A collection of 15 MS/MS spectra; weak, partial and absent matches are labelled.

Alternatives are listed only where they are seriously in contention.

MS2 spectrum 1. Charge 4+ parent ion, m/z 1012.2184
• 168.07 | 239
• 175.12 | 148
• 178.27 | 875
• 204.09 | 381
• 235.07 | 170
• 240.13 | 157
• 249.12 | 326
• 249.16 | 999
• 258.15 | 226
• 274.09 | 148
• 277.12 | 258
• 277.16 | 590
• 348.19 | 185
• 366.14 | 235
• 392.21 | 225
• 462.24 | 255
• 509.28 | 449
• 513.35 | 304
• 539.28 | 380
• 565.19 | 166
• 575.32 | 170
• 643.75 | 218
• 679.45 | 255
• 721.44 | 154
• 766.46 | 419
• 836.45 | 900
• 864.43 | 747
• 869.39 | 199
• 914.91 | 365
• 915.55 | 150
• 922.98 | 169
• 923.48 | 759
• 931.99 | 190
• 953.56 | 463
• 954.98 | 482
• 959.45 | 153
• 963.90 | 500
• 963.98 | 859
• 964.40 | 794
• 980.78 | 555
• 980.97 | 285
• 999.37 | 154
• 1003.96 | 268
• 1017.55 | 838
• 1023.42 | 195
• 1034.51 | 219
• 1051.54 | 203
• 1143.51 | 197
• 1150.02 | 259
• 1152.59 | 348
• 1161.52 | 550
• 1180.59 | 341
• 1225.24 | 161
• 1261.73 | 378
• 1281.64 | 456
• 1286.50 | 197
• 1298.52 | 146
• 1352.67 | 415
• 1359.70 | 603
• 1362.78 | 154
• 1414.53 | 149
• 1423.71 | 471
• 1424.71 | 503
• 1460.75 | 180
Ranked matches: unassigned

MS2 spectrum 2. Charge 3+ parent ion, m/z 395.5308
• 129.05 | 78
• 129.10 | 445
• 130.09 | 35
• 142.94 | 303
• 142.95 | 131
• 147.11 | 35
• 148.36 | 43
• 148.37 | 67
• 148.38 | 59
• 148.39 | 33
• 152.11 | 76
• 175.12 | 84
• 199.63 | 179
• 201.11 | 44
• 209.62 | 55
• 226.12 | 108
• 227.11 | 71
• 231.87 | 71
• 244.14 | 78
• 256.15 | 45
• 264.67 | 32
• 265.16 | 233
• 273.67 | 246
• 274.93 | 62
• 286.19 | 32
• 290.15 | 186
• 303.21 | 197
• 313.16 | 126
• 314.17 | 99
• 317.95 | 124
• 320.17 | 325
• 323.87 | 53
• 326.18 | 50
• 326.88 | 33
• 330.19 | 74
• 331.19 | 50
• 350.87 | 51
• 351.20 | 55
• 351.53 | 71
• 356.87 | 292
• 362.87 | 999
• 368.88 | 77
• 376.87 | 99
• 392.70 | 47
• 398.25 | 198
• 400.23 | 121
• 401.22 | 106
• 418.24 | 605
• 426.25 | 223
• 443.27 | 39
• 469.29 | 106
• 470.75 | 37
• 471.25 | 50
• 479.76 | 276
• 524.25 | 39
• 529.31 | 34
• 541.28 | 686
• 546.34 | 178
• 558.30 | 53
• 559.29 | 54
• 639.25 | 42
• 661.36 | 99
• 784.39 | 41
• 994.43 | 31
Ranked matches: {"SRS[Phospho]IDKDRK": "firm"}
Modifications: phosphorylation on S3
Backbone bonds with an ion: 6 of 8
Fragment assignments: 129.10: y1-H2O, 130.09: y1-NH3, 147.11: y1, 152.11: y2^2, 201.11: y3-NH3^2, 209.62: y3^2, 227.11: b2-NH3, 244.14: b2, 264.67: y4-H2O^2, 265.16: y4-NH3^2, 273.67: y4^2, 286.19: y2-NH3, 303.21: y2, 313.16: b3-H3PO4, 331.19: y5^2, 362.87: p-H3PO4^3, 392.70: b7-H3PO4^2, 400.23: y3-H2O, 401.22: y3-NH3, 418.24: y3, 426.25: b4-H3PO4, 470.75: b8-H3PO4^2, 529.31: y4-NH3, 541.28: b5-H3PO4, 546.34: y4, 639.25: b5, 661.36: y5, 784.39: b7-H3PO4

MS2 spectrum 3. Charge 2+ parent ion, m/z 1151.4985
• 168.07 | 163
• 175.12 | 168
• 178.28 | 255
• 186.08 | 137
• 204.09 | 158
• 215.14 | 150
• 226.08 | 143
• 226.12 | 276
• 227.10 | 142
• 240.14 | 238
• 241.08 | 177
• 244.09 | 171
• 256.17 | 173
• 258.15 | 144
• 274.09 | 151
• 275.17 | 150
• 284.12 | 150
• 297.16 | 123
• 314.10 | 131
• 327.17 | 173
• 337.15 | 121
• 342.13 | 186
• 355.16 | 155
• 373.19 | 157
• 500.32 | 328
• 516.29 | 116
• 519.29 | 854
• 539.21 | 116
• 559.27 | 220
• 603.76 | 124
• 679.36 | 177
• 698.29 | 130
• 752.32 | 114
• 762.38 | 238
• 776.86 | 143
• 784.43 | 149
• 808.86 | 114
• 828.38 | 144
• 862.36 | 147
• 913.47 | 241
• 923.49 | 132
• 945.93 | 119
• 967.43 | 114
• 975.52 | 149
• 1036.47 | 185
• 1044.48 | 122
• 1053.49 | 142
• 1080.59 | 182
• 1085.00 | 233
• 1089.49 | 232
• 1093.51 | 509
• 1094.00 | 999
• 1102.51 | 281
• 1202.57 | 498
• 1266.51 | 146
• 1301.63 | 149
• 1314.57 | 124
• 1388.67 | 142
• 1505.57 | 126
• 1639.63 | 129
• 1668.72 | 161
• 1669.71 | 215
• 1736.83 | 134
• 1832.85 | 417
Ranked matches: unassigned

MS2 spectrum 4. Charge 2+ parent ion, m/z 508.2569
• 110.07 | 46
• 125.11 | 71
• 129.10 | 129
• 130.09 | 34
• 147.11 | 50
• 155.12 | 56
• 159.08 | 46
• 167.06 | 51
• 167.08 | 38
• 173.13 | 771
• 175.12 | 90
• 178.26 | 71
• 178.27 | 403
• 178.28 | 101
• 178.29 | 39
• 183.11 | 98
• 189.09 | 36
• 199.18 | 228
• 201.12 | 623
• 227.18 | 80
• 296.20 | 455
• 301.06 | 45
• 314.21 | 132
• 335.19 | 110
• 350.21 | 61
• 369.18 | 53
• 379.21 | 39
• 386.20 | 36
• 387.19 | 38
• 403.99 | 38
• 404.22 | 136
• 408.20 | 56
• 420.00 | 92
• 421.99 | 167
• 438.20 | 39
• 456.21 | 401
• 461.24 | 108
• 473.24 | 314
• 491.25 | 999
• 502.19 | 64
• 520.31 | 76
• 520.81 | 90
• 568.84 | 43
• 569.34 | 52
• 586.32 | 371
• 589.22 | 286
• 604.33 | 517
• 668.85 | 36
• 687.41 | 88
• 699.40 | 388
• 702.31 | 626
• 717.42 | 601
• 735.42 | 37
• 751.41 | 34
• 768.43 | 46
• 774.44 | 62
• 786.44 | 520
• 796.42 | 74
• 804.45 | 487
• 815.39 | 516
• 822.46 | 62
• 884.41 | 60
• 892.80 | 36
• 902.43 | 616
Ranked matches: {"LSLLSS[Phospho]TSK": "fair", "LSLLSSTS[Phospho]K": "speculative"}
Localization is not certain.
Fragment assignments (best match): 129.10: y1-H2O, 130.09: y1-NH3, 147.11: y1, 173.13: a2, 183.11: b2-H2O, 189.09: int. TS, 199.18: int. LL-CO, 201.12: b2, 227.18: int. LL, 296.20: b3-H2O, 314.21: b3, 335.19: y3, 404.22: y4-H3PO4, 408.20: y7^2, 491.25: y5-H3PO4, 502.19: y4, 589.22: y5, 604.33: y6-H3PO4, 702.31: y6, 717.42: y7-H3PO4, 804.45: y8-H3PO4, 815.39: y7, 884.41: y8-H2O, 902.43: y8

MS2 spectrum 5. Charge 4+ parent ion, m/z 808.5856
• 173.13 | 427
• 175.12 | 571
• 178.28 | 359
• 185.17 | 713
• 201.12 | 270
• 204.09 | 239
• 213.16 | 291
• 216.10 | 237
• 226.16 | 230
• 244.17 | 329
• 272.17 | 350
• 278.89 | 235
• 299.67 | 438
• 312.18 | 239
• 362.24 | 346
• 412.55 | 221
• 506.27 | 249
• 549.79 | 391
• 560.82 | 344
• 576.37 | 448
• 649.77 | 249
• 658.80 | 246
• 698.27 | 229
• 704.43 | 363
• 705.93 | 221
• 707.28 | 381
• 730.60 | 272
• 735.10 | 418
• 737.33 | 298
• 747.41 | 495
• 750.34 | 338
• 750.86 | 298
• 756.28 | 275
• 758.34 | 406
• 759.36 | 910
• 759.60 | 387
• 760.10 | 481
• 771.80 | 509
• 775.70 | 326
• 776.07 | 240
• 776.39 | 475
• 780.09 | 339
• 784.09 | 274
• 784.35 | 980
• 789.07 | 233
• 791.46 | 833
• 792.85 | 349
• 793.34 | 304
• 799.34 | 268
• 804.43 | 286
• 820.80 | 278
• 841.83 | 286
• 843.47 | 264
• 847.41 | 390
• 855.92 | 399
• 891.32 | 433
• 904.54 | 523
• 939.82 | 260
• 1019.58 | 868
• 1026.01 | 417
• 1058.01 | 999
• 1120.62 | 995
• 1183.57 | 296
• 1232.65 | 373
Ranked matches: none found

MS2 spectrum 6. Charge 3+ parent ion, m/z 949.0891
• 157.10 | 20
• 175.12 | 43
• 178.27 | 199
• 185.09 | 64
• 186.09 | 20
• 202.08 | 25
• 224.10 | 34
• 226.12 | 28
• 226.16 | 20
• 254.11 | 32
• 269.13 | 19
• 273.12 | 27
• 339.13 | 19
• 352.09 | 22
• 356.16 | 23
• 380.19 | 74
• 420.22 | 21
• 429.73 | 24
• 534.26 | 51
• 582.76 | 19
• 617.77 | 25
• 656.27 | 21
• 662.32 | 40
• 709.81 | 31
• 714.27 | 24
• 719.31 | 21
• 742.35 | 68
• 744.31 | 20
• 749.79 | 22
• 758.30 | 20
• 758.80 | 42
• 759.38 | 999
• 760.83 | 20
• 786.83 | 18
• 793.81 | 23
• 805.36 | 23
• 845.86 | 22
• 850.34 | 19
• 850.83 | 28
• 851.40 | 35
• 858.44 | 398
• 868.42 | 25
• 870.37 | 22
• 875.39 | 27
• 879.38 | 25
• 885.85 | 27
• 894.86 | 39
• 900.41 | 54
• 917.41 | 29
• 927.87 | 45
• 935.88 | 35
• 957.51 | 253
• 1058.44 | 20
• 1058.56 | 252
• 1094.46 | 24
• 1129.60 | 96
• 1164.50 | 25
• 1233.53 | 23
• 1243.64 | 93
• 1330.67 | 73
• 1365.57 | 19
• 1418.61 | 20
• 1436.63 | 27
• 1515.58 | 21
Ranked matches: {"SPS[Phospho]PGPNHTSNSSNASNATVVPQNSSAR": "fair", "SPSPGPNHTS[Phospho]NSSNASNATVVPQNSSAR": "speculative", "SPSPGPNHTSNSS[Phospho]NASNATVVPQNSSAR": "speculative", "SPSPGPNHTSNS[Phospho]SNASNATVVPQNSSAR": "speculative"}
Localization is not certain.
Fragment assignments (best match): 157.10: a2, 175.12: y1, 185.09: b2, 186.09: int. NA, 202.08: int. SN, 226.12: int. PQ, 254.11: b3-H3PO4, 269.13: int. GPN, 273.12: int. SNA, 352.09: b3, 380.19: y7^2, 420.22: y4, 429.73: y8^2, 534.26: y5, 662.32: y6, 714.27: b14-NH3^2, 742.35: y7-NH3, 749.79: b15-NH3^2, 758.30: b15^2, 759.38: y7, 858.44: y8, 885.85: b18-NH3^2, 935.88: b19-H2O^2, 957.51: y9, 1058.56: y10, 1129.60: y11, 1243.64: y12, 1330.67: y13, 1515.58: b15

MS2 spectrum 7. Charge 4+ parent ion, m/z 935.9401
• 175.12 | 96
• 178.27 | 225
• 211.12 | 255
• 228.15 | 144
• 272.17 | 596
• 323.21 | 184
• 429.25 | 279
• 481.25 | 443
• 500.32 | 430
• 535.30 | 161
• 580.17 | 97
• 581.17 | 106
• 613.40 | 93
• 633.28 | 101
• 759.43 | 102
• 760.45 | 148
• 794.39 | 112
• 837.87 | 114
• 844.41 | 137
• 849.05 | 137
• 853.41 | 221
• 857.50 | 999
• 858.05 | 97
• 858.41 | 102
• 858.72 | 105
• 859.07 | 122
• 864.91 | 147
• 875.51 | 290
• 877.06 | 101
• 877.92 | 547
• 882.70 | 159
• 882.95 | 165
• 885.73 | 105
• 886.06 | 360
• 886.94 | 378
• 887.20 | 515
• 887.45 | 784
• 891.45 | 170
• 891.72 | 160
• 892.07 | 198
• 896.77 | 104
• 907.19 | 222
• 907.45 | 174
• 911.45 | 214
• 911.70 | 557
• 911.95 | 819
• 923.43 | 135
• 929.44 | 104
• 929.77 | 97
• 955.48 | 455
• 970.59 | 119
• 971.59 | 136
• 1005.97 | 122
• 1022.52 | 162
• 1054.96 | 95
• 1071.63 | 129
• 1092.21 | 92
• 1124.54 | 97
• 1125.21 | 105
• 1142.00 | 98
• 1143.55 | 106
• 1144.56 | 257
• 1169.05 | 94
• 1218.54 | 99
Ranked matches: none found

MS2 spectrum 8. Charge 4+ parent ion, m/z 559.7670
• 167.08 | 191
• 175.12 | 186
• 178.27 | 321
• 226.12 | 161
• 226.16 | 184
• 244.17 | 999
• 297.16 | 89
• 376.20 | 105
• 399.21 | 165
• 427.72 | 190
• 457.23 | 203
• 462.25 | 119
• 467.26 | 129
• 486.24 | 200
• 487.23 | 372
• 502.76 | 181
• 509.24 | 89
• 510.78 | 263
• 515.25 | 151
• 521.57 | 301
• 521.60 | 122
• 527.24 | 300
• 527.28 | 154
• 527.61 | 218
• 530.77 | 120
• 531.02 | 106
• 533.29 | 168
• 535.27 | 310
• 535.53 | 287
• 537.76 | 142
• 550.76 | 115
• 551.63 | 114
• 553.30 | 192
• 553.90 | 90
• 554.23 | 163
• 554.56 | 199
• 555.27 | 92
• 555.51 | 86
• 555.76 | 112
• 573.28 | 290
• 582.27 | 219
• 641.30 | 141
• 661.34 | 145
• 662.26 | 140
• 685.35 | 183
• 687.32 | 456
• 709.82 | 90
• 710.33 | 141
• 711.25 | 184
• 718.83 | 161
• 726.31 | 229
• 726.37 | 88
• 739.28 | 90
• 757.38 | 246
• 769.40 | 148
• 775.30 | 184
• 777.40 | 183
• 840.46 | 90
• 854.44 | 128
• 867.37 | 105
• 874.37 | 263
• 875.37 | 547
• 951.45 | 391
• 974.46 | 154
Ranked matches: {"SRSSS[Phospho]PGKPQAVSSLNSSHSR": "tentative", "SRSS[Phospho]SPGKPQAVSSLNSSHSR": "speculative", "S[Phospho]RSSSPGKPQAVSSLNSSHSR": "speculative", "SRS[Phospho]SSPGKPQAVSSLNSSHSR": "speculative"}
Localization is not certain.
Fragment assignments (best match): 175.12: y1, 297.16: int. PQA, 399.21: y3, 457.23: y13^3, 486.24: y4, 487.23: b5-H3PO4, 535.27: p-H3PO4^4, 535.53: p-H3PO4^4 13C, 555.27: b16^3, 555.51: p-NH3^4, 555.76: p-NH3^4 13C, 573.28: y5, 582.27: b11^2, 641.30: b7-H3PO4, 685.35: y13^2, 687.32: y6, 709.82: b14-H2O^2, 710.33: b14-H2O^2 13C, 718.83: b14^2, 739.28: b7, 769.40: b8-H3PO4, 867.37: b8, 974.46: y9

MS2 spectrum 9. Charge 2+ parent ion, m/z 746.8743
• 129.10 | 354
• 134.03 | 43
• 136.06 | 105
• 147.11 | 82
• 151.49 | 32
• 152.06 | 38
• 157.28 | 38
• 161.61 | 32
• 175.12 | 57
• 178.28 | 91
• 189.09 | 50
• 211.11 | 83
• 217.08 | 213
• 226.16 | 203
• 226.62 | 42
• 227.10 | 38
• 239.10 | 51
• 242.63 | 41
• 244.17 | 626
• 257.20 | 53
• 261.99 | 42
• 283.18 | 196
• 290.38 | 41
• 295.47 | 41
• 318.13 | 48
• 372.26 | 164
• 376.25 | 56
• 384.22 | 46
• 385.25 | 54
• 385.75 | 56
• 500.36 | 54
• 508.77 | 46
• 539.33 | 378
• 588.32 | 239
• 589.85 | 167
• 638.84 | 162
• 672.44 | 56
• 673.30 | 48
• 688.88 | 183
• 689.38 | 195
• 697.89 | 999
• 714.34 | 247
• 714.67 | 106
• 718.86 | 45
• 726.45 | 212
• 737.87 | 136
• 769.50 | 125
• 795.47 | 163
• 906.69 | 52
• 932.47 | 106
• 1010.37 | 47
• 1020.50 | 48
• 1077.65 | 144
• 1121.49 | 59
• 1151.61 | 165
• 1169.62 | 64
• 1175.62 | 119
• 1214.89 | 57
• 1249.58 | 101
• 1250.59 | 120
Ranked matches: unassigned

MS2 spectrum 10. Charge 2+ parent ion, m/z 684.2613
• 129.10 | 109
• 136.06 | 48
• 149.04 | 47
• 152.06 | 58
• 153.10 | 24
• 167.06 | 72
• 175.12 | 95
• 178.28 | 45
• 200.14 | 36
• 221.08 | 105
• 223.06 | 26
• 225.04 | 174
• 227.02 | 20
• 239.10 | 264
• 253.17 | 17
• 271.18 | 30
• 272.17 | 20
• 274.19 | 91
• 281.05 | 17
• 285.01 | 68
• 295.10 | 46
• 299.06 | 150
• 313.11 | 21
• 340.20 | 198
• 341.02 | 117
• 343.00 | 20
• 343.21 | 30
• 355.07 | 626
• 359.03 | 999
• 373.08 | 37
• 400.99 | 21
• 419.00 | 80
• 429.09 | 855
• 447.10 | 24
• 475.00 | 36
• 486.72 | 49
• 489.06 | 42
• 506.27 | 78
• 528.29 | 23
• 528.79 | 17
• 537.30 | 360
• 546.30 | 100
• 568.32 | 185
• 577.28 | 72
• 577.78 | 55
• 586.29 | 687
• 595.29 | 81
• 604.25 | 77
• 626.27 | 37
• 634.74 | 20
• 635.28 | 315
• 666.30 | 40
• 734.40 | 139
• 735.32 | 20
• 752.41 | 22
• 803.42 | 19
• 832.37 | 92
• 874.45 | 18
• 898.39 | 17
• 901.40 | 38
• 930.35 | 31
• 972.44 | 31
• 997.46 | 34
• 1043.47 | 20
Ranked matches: {"KAAS[Phospho]PS[Phospho]PQS[Phospho]VR": "firm"}
Modifications: phosphorylation on S4, phosphorylation on S6 and phosphorylation on S9
Backbone bonds with an ion: 6 of 10
Fragment assignments: 175.12: y1, 200.14: b2, 253.17: b3-H2O, 271.18: b3, 274.19: y2, 340.20: b4-H3PO4, 343.21: y3-H3PO4, 568.32: y5-H3PO4, 604.25: b6-H3PO4, 635.28: p-H3PO4^2, 666.30: y5, 735.32: y6-H3PO4, 832.37: y7-H3PO4, 930.35: y7

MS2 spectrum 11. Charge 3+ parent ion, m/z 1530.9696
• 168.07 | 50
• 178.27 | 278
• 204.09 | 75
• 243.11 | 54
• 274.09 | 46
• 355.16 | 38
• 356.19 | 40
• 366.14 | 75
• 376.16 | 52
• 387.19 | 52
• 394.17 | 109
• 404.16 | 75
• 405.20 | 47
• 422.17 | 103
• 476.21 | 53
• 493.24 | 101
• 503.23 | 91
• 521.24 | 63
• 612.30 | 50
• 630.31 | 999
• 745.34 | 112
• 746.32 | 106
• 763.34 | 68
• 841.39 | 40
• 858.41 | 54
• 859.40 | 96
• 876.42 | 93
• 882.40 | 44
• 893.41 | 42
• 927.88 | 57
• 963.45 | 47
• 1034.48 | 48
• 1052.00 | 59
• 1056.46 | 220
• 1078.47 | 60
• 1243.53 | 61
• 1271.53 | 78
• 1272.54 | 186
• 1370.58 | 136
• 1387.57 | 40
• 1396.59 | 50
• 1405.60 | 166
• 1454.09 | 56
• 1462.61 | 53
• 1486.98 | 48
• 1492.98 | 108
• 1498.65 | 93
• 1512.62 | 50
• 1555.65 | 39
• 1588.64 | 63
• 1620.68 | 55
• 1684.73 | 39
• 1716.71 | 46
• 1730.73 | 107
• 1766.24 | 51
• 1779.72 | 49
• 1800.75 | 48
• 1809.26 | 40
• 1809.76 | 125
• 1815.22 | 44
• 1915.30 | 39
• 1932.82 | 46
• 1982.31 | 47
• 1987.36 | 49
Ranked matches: unassigned

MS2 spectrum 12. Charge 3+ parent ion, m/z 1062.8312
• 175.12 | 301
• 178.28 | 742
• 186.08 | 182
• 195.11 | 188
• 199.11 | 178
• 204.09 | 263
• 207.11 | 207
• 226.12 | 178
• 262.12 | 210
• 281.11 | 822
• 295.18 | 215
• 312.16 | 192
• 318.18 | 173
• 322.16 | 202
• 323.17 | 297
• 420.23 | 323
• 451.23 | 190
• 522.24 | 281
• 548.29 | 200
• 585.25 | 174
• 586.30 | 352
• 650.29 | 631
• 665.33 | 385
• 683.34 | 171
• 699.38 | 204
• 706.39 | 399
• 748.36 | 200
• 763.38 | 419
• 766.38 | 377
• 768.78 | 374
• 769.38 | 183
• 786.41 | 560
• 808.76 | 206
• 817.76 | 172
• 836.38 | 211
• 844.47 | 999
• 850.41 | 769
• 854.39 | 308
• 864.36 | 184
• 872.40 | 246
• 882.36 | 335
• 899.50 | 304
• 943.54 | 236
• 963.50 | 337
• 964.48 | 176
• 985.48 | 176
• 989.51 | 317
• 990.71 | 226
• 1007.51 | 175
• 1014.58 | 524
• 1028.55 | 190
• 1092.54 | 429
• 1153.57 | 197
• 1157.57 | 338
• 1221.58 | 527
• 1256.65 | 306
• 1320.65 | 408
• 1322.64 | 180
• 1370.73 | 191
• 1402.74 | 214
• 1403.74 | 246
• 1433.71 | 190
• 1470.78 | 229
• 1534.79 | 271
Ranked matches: unknown

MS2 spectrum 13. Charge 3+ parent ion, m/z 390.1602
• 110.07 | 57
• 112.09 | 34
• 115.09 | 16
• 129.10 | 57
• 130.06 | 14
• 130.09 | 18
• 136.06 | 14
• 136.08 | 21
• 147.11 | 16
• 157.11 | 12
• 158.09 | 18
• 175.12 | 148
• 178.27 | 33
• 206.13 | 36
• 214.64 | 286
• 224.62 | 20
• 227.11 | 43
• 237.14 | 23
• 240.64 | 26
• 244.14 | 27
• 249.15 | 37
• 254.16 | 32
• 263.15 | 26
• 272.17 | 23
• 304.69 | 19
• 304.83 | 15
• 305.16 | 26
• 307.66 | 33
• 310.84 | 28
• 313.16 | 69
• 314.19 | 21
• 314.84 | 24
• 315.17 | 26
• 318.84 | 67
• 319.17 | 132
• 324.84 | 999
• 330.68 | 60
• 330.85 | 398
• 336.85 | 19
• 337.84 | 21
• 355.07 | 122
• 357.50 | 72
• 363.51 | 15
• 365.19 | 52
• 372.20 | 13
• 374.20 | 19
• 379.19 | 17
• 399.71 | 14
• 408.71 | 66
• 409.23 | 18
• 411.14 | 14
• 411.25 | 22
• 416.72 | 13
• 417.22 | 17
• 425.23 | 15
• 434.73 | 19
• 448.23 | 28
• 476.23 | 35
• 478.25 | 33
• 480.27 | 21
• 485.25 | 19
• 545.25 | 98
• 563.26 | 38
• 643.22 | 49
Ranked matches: {"SRS[Phospho]YS[Phospho]PRR": "good", "S[Phospho]RSYS[Phospho]PRR": "speculative"}
Localization is not certain.
Modifications: phosphorylation on S3 and phosphorylation on S5
Backbone bonds with an ion: 4 of 7
Fragment assignments (best match): 112.09: imm. R-NH3, 136.08: imm. Y, 157.11: y1-H2O, 158.09: y1-NH3, 175.12: y1, 206.13: y3-NH3^2, 214.64: y3^2, 227.11: b2-NH3, 244.14: b2, 249.15: y4-H3PO4^2, 313.16: b3-H3PO4, 314.19: y2-NH3, 330.68: y5-H3PO4^2, 357.50: p-H3PO4^3, 411.14: b3, 411.25: y3-NH3, 476.23: b4-H3PO4, 643.22: b5-H3PO4

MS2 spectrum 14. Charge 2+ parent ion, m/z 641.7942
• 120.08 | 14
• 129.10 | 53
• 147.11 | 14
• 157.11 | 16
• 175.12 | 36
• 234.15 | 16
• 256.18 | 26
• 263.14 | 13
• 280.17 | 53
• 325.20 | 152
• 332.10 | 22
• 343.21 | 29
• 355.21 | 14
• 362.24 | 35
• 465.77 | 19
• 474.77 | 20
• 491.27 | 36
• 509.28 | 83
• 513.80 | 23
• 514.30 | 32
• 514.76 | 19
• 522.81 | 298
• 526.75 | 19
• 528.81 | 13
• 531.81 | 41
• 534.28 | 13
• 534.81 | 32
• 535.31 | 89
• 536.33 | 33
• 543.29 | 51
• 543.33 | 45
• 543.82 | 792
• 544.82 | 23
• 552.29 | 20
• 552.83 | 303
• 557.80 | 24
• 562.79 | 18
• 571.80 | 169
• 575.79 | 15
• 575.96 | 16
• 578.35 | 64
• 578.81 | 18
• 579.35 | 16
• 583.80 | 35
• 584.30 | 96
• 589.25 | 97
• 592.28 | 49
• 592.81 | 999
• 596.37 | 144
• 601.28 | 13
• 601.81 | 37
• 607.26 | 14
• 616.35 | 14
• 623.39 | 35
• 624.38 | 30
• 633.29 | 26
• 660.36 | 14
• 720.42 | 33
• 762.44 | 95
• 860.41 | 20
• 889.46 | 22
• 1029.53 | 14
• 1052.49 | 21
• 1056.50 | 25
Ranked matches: {"RVS[Phospho]PS[Phospho]PPRAR": "firm"}
Modifications: phosphorylation on S3 and phosphorylation on S5
Backbone bonds with an ion: 4 of 9
Fragment assignments: 157.11: y1-H2O, 175.12: y1, 256.18: b2, 325.20: b3-H3PO4, 514.76: y9-H3PO4^2, 579.35: y5-NH3, 589.25: b5-H3PO4, 592.81: p-H3PO4^2, 596.37: y5, 633.29: p-NH3^2, 762.44: y7-H3PO4, 860.41: y7

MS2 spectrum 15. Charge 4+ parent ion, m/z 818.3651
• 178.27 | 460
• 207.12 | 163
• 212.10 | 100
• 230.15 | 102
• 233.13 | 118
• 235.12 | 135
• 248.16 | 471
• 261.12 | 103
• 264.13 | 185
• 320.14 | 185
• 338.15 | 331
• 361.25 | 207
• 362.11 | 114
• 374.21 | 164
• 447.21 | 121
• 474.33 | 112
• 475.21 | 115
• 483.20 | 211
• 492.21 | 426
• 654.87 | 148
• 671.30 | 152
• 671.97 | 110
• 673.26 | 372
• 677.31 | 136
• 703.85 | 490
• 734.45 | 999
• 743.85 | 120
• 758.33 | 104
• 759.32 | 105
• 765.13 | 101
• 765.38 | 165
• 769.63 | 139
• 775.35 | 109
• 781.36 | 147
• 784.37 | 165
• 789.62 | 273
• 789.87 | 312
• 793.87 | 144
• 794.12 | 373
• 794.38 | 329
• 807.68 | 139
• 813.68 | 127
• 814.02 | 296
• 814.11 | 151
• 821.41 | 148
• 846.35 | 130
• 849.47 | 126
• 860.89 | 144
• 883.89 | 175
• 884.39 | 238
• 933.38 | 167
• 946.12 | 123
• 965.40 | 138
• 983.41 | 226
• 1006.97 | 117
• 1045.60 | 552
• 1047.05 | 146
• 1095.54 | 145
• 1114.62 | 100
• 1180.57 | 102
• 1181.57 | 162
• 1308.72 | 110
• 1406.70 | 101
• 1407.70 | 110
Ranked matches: unidentified

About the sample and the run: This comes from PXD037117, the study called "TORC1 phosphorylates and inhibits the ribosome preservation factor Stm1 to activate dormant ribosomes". The study covers Saccharomyces cerevisiae and Homo sapiens. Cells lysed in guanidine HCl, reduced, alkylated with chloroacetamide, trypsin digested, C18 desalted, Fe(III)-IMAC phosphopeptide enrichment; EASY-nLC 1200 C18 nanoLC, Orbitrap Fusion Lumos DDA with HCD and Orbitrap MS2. Data were collected on Orbitrap Fusion Lumos.